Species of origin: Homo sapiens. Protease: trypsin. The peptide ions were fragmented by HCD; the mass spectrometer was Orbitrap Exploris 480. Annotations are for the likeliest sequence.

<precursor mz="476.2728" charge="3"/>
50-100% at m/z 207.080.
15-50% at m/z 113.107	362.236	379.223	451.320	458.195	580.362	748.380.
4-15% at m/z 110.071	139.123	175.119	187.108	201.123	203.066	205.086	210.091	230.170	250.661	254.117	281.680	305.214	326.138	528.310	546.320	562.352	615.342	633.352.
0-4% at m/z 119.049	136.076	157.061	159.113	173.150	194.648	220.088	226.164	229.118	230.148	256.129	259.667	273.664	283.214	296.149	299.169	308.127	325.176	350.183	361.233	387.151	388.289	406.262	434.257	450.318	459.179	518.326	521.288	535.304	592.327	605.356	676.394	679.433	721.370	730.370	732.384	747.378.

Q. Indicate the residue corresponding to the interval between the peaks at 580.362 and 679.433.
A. Between the peaks lies a gap of 99.071, matching valine (V), for which the residue mass is 99.068.

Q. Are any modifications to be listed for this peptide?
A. Yes, it carries a TMTpro tag on the N-terminus and a TMTpro tag on K8.

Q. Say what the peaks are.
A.
226.164,y1++
281.680,y2-H2O++
305.214,whole tag
362.236,b1
387.151,internal PSSD
451.320,y1
518.326,a3
528.310,b3-H2O
546.320,b3
562.352,y2-H2O
580.362,y2
605.356,a4
615.342,b4-H2O
633.352,b4
679.433,y3
730.370,b5-H2O
748.380,b5

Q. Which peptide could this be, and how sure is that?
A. [TMTpro]-GPSSDVEK[TMTpro]
Probability correct: 99%

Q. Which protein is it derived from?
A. Vigilin (HDLBP, Q00341), residues 704 to 711.

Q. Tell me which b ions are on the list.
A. b1, b3, b4 and b5.